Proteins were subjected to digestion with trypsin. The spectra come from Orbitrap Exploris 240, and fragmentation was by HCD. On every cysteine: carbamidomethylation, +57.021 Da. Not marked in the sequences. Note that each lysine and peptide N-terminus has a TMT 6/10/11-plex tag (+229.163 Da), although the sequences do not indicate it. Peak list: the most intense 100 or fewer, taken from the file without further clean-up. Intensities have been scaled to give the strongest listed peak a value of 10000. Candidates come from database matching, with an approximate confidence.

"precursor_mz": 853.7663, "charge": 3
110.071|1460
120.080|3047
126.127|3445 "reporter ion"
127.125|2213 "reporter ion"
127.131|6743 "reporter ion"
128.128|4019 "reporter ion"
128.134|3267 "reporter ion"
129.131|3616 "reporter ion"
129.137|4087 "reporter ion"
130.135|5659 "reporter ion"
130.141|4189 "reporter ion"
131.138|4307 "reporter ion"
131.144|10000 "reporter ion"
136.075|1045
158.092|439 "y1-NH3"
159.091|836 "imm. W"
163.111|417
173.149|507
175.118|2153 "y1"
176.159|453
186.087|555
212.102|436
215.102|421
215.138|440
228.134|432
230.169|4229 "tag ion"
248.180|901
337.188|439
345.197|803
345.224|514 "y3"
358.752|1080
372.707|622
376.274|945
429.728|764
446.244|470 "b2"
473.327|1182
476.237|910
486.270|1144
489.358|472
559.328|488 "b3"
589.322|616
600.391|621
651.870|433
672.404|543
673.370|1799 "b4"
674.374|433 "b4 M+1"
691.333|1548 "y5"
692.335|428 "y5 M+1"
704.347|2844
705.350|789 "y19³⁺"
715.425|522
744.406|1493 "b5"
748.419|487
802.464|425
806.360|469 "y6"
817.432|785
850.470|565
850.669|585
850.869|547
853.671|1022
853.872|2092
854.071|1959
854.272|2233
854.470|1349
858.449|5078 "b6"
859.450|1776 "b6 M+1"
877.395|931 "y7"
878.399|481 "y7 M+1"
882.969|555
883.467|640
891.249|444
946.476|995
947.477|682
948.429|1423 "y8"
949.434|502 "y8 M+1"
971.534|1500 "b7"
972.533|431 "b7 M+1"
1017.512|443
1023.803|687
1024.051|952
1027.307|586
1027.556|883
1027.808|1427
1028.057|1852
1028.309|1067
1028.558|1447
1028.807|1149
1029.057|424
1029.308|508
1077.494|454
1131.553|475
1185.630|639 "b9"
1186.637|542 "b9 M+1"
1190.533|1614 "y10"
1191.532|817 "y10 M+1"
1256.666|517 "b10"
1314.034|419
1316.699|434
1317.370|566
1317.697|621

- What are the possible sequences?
  - ESLNANIVDAINQAADCWGIR (99%)